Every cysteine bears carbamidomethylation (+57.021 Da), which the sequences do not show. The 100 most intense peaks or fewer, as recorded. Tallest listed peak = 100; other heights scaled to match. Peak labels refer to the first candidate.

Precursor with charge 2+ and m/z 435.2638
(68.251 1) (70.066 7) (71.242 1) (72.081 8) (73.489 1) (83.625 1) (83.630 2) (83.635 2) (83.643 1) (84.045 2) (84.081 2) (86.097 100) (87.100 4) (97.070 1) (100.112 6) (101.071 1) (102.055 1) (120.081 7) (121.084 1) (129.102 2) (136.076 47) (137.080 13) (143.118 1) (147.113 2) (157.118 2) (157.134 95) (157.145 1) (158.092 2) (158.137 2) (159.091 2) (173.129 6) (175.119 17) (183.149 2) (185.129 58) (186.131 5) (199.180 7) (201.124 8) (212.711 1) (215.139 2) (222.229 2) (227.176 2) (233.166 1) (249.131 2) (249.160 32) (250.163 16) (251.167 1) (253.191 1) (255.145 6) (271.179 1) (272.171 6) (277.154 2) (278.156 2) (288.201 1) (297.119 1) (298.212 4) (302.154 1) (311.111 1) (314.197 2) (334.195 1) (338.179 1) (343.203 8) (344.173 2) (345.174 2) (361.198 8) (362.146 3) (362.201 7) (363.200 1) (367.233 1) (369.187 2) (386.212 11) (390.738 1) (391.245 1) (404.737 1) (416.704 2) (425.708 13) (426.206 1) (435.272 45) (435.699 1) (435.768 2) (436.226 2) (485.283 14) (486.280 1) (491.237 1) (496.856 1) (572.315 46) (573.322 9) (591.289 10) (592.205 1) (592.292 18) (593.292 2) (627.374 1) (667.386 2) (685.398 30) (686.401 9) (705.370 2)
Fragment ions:
y1	175.119
y2	272.171
y3	386.212
y4	485.283
y5	572.315
y6	685.398
y6²⁺	343.203
b2	185.129
b3	298.212
y1-NH3	158.092
y2-NH3	255.145
y3-NH3	369.187
y6-H2O	667.386
y6-H2O²⁺	334.195
y7-H2O²⁺	390.738
b4-H2O	367.233
a2	157.134
int LS-CO	173.129
int LL-CO	199.180
int LS	201.124
int LL	227.176
immonium P	70.066
immonium V	72.081
immonium L/I	86.097
immonium L/I iso1	87.100
a2 iso1	158.137
b2 iso1	186.131
y5 iso1	573.322
y6 iso1	686.401
Call: ALLSVNPR, high, 99%
Mods: none
Molecular formula: C38H68N12O11
Calculated mass: 868.5131 Da
Precursor mass error: -0.0 ppm
Share of listed intensity explained: 61%
Cleavages seen: 6 of 7
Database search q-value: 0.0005
From protein: Titin (PSYICH_LOCUS13344, A0A9P0D1M7)
Location: 684-691
Neutral mass: 868.513 Da
Order not shown by the fragments: A1-L2

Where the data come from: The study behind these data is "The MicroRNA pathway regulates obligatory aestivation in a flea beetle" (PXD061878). The sample was obtained from Psylliodes chrysocephalus. The proteins had been digested by trypsin. Data were collected with HCD fragmentation on Q Exactive.